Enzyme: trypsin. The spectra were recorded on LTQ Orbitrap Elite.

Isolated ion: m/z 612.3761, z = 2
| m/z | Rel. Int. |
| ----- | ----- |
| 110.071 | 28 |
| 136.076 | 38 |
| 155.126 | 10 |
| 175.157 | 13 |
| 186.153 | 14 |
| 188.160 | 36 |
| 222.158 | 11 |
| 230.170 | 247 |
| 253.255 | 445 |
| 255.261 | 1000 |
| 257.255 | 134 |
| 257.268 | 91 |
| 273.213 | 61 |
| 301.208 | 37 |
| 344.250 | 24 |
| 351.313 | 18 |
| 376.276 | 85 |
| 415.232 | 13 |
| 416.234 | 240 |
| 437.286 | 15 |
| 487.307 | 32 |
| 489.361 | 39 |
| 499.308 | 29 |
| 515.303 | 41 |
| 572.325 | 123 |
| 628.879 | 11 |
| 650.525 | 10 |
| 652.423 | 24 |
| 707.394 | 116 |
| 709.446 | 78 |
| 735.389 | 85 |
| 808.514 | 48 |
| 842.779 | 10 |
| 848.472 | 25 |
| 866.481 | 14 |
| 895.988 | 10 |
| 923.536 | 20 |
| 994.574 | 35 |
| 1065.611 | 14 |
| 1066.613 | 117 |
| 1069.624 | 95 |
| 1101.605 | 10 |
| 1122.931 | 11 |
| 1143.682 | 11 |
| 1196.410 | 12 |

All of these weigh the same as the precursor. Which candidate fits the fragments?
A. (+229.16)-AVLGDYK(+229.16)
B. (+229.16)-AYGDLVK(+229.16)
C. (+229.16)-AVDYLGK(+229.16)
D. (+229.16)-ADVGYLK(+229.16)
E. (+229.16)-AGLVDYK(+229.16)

(+229.16)-ADVGYLK(+229.16), candidate D. Number of matched b and y ions: 4 for A, 4 for B, 6 for C, 12 for D and 4 for E.

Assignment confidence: almost certain
Peak assignments: immonium Y 136.08 | tag ion 230.17 | a1 273.21 | b1 301.21 | y1 376.28 | b2 416.23 | a3 487.31 | y2 489.36 | b3 515.30 | b4 572.33 | y3 652.42 | a5 707.39 | y4 709.45 | b5 735.39 | y5 808.51 | b6 848.47 | y6 923.54